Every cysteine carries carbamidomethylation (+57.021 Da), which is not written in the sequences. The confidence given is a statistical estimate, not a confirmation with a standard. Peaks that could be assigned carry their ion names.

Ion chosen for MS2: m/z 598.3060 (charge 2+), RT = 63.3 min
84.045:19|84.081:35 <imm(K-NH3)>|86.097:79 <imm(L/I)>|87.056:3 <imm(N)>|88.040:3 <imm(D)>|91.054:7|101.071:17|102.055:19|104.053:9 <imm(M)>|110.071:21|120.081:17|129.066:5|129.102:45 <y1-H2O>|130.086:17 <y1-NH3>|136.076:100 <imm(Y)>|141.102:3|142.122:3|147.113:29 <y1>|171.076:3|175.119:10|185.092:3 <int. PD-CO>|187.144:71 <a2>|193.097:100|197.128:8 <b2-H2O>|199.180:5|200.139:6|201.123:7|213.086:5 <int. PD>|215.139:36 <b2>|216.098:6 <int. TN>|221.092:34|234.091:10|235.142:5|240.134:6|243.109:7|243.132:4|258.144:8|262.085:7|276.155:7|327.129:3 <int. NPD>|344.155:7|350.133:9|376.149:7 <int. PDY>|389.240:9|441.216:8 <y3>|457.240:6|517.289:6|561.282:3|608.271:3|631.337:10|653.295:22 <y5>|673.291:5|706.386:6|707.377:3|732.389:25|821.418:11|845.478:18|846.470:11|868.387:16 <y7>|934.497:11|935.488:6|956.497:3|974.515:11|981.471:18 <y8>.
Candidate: TIITNPDYMK 0.99
Precursor mass error: +1.7 ppm
Explained intensity: 52%
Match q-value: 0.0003
From protein: Phosphatidylinositol transfer protein N-terminal domain-containing protein (MEDL_17288, A0A8S3R4W8)
Location: 114-123
Neutral mass: 1194.597 Da
Residues whose order the peaks leave open: T1-I2, T4-N5, P6-D7, Y8-M9

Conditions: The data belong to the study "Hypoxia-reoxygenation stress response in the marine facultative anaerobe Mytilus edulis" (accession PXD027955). Sample species: Mytilus edulis. Experimental condition: material: digestive gland mitochondria; extract: phosphoprotein enrichment; treatment: hypoxia-reoxygenation (10 min anoxia, 15 min reoxygenation). The digest was prepared with trypsin. Instrument of acquisition: Q Exactive.